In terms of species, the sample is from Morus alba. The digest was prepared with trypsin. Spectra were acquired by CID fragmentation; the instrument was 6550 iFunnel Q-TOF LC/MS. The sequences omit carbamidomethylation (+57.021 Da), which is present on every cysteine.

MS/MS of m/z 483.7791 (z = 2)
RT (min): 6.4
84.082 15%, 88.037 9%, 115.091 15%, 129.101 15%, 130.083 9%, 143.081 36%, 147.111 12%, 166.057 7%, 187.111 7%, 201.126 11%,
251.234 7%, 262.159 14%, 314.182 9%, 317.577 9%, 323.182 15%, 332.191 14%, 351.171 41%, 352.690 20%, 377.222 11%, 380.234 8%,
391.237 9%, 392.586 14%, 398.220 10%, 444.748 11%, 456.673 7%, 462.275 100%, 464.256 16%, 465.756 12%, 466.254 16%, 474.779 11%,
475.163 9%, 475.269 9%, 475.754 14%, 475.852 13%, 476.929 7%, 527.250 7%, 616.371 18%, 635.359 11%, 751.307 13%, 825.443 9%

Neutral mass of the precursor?
It comes to 965.544 Da, via (m/z − 1.00728) × 2.

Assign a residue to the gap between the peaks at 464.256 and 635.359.
The gap equals 171.103 and corresponds to lysine (K) with carbamylation, which has a residue mass of 171.101.

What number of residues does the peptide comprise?
The peptide has 10 residues.

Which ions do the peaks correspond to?
351.171 b4, 143.081 b2, 616.371 y6, 464.256 b5, 129.101 y1-H2O, 84.082 imm. K-NH3, 323.182 a4, 332.191 y4, 147.111 y1, 377.222 y7 2+, 201.126 y2-NH3, 635.359 b6, 130.083 y1-NH3, 314.182 y4-H2O, 475.269 prec-NH3 2+

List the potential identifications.
AAAHLK(carb)GGAK, highly likely, 90%

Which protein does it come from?
Glyceraldehyde-3-phosphate dehydrogenase (L484_006912, W9SF99, Morus notabilis), residues 122 to 131 (not unique: other genes encoding it, 2).